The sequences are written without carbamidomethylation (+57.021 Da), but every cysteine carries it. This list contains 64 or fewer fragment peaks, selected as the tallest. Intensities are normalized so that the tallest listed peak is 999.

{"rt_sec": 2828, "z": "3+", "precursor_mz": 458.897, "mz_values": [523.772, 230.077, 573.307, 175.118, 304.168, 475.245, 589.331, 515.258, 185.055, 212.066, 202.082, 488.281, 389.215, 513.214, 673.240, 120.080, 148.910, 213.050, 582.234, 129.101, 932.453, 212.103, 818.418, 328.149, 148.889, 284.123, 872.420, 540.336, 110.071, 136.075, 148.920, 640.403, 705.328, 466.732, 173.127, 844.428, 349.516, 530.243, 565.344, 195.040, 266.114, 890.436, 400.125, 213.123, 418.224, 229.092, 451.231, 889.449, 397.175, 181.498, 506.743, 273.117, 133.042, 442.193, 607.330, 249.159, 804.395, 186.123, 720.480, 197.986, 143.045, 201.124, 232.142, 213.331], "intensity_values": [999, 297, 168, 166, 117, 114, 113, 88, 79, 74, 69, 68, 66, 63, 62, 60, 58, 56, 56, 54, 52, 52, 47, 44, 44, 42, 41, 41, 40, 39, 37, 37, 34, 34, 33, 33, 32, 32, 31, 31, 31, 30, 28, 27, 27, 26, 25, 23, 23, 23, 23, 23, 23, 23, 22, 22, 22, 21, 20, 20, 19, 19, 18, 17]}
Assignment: DNVPNIDRFER
How sure: almost certain, 99%
Modified residues: none
Formula: C58H91N19O20
Explained intensity: 61%
Bonds covered: 7 of 10
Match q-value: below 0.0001
Species: Toxoplasma gondii
Residues the ladder does not order: D1-N2, I6-D7, F9-E10
Fragment annotation: Imm-F 120.080; y1 175.118; a2 202.082; b2-H2O 212.066; internal PN 212.103; b2-NH3 213.050; b2 230.077; y4^2+ 304.168; y8^3+ 349.516; y6^2+ 418.224; y3 451.231; y7-NH3^2+ 466.732; y7^2+ 475.245; y8-NH3^2+ 515.258; y8^2+ 523.772; y9^2+ 573.307; y4 607.330; y5-NH3 705.328; y6-NH3 818.418; y7-NH3 932.453

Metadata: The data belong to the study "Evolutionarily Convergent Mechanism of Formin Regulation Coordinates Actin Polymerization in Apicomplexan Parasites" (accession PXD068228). The sample under study is from Toxoplasma gondii ME49. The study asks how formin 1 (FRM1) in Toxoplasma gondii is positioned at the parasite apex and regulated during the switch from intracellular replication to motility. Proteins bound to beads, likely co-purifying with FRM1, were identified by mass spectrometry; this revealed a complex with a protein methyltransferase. The sample: strain: ME49; extract: in-gel tryptic digest. Digestion of the proteins employed trypsin. Spectra were acquired on Orbitrap Eclipse.